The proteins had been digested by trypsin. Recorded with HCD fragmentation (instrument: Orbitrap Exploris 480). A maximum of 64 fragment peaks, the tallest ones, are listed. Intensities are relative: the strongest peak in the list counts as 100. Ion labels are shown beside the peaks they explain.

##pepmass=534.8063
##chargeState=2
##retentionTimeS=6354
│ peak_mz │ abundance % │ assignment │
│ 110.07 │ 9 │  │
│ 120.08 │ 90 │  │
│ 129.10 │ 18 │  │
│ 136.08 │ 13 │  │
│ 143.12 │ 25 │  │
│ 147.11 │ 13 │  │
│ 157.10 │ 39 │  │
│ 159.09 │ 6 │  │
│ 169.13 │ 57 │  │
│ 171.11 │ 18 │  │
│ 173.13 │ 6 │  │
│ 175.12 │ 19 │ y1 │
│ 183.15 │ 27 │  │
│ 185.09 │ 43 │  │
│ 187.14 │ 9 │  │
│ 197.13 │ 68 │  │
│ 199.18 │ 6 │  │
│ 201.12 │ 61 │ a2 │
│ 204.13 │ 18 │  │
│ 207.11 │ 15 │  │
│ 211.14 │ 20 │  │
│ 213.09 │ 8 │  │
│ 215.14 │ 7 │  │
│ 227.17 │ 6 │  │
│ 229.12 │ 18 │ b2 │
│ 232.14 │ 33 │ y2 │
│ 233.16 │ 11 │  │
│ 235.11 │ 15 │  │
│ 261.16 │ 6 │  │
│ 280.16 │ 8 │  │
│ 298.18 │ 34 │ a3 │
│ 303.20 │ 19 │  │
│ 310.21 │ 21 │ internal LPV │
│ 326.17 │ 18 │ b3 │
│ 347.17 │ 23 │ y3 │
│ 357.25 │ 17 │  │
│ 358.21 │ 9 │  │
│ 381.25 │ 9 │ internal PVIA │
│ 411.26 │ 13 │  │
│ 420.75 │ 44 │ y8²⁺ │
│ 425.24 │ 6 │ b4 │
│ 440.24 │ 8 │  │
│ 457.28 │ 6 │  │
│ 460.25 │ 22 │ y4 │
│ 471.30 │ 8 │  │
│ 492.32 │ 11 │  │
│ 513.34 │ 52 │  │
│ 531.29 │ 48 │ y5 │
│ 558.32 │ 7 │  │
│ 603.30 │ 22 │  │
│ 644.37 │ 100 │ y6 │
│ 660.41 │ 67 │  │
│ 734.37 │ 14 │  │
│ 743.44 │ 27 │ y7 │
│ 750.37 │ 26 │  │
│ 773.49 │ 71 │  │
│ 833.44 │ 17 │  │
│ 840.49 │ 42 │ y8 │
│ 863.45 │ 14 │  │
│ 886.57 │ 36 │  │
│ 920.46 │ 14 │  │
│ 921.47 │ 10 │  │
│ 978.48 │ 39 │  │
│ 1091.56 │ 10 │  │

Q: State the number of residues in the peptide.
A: 10 residues.

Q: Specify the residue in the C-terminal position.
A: Residue: arginine (R).

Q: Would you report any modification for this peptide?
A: Yes, specifically deamidation on N8.

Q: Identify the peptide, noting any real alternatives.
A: DLPVIALN[Deamidated]GR
How sure: 99%